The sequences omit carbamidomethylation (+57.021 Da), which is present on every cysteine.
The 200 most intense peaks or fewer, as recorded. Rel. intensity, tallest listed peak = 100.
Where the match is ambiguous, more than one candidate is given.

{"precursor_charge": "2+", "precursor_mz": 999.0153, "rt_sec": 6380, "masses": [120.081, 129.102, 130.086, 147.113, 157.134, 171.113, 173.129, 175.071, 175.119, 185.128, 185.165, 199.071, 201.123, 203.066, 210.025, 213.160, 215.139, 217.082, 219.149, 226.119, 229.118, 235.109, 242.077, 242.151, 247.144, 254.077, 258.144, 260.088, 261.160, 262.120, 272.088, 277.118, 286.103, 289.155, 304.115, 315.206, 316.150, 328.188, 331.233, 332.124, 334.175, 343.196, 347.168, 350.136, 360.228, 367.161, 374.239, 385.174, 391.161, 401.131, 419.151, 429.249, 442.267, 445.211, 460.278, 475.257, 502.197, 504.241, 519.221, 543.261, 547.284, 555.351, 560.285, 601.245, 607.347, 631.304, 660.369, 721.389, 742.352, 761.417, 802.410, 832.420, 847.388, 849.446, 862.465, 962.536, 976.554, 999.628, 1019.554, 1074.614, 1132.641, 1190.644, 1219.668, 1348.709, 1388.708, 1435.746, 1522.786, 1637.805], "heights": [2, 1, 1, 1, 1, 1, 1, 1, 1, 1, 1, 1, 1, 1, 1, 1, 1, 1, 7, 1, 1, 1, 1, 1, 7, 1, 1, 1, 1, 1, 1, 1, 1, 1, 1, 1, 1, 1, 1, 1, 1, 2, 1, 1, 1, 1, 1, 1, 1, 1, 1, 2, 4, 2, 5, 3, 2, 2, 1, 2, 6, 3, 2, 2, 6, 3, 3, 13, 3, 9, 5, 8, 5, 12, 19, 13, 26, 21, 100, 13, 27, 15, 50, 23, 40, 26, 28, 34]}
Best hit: FVLDSSESIGLQNFEIAK
Estimated confidence: 0.99
Modified residues: none | Theoretical neutral mass: 1996.0153 Da | Precursor mass error: +0.4 ppm | Intensity explained: 68% | Backbone bonds with an ion: 15 of 17 | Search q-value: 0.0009 | Species: Homo sapiens | Precursor neutral mass: 1996.016 Da | Peptide ends: one end was not made by the enzyme
Fragment matches: 147.113 = y1, 331.233 = y3, 460.278 = y4, 607.347 = y5, 721.389 = y6, 849.446 = y7, 962.536 = y8, 1019.554 = y9, 1132.641 = y10, 1219.668 = y11, 1348.709 = y12, 1435.746 = y13, 1522.786 = y14, 1637.805 = y15, 247.144 = b2, 360.228 = b3, 475.257 = b4, 129.102 = y1-H2O, 130.086 = y1-NH3, 201.123 = y2-NH3, 442.267 = y4-H2O, 832.420 = y7-NH3, 631.304 = b6-H2O, 847.388 = b8-H2O, 219.149 = a2, 157.134 = internal IA-CO, 171.113 = internal IG, 175.071 = internal SS, 185.128 = internal IA, 185.165 = internal VL-CO, 199.071 = internal SE-H2O, 203.066 = internal DS, 213.160 = internal VL, 217.082 = internal SE, 229.118 = internal LD, 242.151 = internal LQ, 258.144 = internal SIG, 262.120 = internal NF, 277.118 = internal FE, 286.103 = internal SSE-H2O, 304.115 = internal SSE, 316.150 = internal LDS, 328.188 = internal VLD, 391.161 = internal NFE, 504.241 = internal NFEI, 519.221 = internal QNFE, 120.081 = immonium F

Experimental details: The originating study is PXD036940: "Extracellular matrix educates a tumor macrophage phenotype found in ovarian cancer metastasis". Source organism: Homo sapiens. Experimental condition: clinical group: ovarian cancer metastasis; extract: ECM enrichment, urea solubilization, trypsin digest. Proteins were proteolysed with trypsin. Instrument = Q Exactive.